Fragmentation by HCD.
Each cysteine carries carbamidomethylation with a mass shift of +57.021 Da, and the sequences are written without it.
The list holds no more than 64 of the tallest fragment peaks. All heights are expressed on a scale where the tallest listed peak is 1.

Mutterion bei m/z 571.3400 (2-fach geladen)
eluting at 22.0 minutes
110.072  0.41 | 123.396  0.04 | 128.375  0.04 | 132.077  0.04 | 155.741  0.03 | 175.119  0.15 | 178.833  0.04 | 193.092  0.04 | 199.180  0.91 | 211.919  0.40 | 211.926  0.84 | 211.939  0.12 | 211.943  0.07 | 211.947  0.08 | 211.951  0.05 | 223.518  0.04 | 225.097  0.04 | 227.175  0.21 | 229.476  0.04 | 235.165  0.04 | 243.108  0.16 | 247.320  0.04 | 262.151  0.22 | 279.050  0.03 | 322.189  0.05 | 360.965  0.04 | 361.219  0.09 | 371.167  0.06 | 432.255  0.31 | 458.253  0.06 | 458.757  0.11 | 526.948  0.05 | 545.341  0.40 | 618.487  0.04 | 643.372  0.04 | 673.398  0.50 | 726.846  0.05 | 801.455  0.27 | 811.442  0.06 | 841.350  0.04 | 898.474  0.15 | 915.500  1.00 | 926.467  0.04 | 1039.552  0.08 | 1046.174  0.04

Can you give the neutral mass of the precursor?
The value is 1140.665 Da, the product of (m/z − 1.00728) and 2.

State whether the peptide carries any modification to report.
Modifications to report: none.

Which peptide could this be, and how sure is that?
LINQQIAVSR
Match confidence: 0.99

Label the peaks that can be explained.
175.119  y1
262.151  y2
361.219  y3
432.255  y4
545.341  y5
673.398  y6
801.455  y7
915.500  y8
458.253  y8(2+)
227.175  b2
898.474  y8-NH3
199.180  a2
243.108  internal-NQ
371.167  internal-NQQ

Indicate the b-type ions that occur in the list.
b2.

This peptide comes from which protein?
DNA-binding protein SATB2 (SATB2, Q9UPW6), residues 316 to 325.